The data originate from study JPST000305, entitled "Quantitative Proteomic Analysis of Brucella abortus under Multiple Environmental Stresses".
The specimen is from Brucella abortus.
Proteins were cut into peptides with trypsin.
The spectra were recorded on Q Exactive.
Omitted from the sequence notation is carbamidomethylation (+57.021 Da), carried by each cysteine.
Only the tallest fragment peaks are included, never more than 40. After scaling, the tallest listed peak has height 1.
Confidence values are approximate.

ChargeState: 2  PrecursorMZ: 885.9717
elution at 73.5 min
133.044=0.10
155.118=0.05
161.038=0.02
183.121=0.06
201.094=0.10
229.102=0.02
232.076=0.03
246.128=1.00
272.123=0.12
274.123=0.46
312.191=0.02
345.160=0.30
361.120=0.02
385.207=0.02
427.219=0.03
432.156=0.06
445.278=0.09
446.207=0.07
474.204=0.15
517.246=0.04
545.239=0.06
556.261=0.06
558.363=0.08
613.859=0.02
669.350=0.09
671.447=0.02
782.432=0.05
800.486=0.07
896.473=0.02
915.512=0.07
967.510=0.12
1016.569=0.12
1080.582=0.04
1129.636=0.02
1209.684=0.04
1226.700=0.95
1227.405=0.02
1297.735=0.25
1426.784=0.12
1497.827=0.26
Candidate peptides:
1. CIAEAPLTDELINALK: 0.99
Calculated monoisotopic mass: 1769.9233 Da
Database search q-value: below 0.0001
Ion assignments: a1 (133.04), a2 (246.13), int(AEA) (272.12), b2 (274.12), int(PLT) (312.19), b3 (345.16), int(IAEA) (385.21), int(PLTD) (427.22), y4 (445.28), a4 (446.21), b4 (474.20), a5 (517.25), b5 (545.24), int(PLTDE) (556.26), y5 (558.36), y11^2+ (613.86), int(PLTDEL) (669.35), y6 (671.45), y7 (800.49), y8 (915.51), y9 (1016.57), y10 (1129.64), y11-NH3 (1209.68), y11 (1226.70), y12 (1297.74), y13 (1426.78), y14 (1497.83)